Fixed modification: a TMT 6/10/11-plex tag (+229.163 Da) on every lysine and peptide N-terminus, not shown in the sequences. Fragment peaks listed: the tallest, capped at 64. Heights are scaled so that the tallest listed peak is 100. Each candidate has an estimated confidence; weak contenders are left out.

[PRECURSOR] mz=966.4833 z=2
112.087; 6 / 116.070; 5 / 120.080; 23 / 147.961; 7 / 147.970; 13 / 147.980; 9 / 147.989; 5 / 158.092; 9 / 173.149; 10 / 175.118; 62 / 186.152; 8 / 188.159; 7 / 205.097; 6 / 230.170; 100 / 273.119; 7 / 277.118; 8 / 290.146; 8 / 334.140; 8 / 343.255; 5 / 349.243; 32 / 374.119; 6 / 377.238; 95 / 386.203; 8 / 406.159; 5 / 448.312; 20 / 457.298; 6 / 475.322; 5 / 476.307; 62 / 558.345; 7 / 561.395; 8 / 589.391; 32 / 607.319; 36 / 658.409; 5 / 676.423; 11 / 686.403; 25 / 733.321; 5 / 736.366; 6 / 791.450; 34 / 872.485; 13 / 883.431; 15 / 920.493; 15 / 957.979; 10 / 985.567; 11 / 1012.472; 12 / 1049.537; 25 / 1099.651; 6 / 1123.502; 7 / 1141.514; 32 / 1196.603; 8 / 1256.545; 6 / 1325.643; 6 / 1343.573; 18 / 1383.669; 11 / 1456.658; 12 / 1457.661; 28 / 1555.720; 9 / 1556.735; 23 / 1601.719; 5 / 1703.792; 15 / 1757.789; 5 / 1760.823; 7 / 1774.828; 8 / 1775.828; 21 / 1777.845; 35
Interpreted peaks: 175.118 is y1 +R; 290.146 is y2 +D; 607.319 is y5 +GFL; 736.366 is y6 +E; 883.431 is y7 +F; 1012.472 is y8 +E; 1141.514 is y9 +E; 1256.545 is y10 +D; 1343.573 is y11 +S; 1456.658 is y12 +I; 1555.720 is y13 +V; 377.238 is b1 +F; 476.307 is b2 +V; 589.391 is b3 +I; 676.423 is b4 +S; 791.450 is b5 +D; 920.493 is b6 +E; 1049.537 is b7 +E; 1196.603 is b8 +F; 1325.643 is b9 +E; 158.092 is y1-17; 273.119 is y2-17; 386.203 is y3-17; 1123.502 is y9-18; 658.409 is b4-18; 349.243 is a1; 448.312 is a2; 561.395 is a3; 205.097 is int GF; 277.118 is int EF; 334.140 is int FEG; 374.119 is int DEE; 406.159 is int EEF; 112.087 is imm(R-17); 120.080 is imm(F); 230.170 is intact tag
First choice: FVISDEEFEGFLDR (prob. 0.99)
Modifications: only the fixed ones | Calculated monoisotopic mass: 1930.9515 Da | Share of listed intensity explained: 71% | Bonds covered: 11 of 13 | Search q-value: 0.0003 | Protein match: S-adenosylmethionine-dependent nucleotide dehydratase RSAD2 (RSAD2, A0A8C0Q416) | Protein's organism: Canis lupus | Precursor neutral mass: 1930.952 Da | Residues the ladder does not order: G10-L12

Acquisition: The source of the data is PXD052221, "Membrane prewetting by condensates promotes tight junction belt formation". Source organism: Canis lupus familiaris. Conditions of this sample: strain: MDCK-II. Digestion protease: trypsin. The spectra were recorded on Orbitrap Fusion Lumos.